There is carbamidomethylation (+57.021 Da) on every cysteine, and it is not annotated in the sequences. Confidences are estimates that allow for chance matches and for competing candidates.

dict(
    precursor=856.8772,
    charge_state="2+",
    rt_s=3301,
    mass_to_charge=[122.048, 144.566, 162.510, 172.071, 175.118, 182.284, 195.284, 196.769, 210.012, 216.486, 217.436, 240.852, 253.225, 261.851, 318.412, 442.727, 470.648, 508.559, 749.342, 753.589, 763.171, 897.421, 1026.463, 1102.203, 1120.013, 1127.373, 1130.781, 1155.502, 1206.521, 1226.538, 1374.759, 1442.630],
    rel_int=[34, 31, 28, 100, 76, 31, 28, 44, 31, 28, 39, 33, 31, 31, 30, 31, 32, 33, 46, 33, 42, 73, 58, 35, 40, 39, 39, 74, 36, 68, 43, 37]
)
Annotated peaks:
b2 172.071
y1 175.118
y7 897.421
y8 1026.463
y9 1155.502
y10 1226.538
Leading candidate: GNVSEAEECYNTALR
Certainty: 0.99
Chemical formula: C69H109N21O28S | Theoretical neutral mass: 1711.7472 Da | Share of listed intensity explained: 33% | Bonds covered: 6 of 14 | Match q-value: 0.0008 | Stretches of unproven order: G1-N2, V3-E5, C9-L14

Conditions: Taxonomy: Dicentrarchus labrax. Experimental condition: material: liver; time: 85 days of feeding. Peptides were generated by digestion with trypsin. Spectra from Q Exactive.